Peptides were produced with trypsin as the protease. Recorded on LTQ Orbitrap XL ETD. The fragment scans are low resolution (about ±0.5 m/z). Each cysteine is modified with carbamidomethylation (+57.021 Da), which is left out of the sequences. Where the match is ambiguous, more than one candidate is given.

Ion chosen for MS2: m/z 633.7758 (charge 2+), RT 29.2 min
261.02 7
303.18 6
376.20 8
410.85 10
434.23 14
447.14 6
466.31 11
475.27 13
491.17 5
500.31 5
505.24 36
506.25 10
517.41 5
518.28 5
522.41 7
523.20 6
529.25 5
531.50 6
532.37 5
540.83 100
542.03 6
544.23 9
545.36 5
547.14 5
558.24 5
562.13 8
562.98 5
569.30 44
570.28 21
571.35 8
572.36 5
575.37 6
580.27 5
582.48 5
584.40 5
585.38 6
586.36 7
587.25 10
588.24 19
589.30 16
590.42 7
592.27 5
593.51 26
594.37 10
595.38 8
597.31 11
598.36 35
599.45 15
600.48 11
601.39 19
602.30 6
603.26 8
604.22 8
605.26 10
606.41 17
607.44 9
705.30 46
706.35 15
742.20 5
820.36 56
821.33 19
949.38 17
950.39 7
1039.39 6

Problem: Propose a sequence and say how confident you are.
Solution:
- ADMEDAEAMKR (confidence 99%)

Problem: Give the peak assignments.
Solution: {"303.18": "y2", "434.23": "y3", "505.24": "y4", "705.30": "y6", "820.36": "y7", "410.85": "y7^2+", "949.38": "y8", "475.27": "y8^2+", "540.83": "y9^2+", "598.36": "y10^2+", "447.14": "b4", "562.13": "b5", "466.31": "y8-H2O^2+", "506.25": "y4 isotope", "706.35": "y6 isotope", "821.33": "y7 isotope", "950.39": "y8 isotope"}

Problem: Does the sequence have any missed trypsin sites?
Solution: No cut occurred after K10, so the count is 1.